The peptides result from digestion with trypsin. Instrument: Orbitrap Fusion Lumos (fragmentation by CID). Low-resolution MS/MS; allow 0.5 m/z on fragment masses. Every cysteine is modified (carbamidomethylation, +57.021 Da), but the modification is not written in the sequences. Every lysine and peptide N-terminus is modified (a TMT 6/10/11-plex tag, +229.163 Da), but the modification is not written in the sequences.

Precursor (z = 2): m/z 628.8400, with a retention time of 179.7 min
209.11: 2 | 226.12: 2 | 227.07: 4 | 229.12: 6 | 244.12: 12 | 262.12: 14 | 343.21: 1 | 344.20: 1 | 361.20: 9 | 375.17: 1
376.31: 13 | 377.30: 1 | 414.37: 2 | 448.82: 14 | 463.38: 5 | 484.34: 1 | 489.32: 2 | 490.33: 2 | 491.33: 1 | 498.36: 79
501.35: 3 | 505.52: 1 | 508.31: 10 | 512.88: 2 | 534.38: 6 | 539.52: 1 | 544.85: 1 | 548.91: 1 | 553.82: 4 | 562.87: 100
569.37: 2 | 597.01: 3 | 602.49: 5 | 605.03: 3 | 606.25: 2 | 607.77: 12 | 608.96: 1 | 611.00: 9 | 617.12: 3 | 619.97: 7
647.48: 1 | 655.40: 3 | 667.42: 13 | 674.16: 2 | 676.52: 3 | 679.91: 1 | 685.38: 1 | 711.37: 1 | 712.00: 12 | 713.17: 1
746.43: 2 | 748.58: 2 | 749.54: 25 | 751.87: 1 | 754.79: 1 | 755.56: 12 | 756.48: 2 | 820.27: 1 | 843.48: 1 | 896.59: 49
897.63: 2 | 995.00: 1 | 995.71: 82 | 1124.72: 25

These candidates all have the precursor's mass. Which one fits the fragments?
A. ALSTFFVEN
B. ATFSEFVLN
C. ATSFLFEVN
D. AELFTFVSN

The answer is A. b and y ions with a match: 13 for A, 2 for B, 6 for C and 1 for D.

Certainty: confident
Fragment matches:
- 995.71: b7
- 896.59: b6
- 749.54: b5
- 1124.72: b8
- 262.12: y2
- 244.12: y2-18
- 508.31: y4
- 361.20: y3
- 619.97: precursor-18(2+)
- 602.49: b4
- 501.35: b3
- 655.40: y5
- 414.37: b2
- 897.63: b6 isotope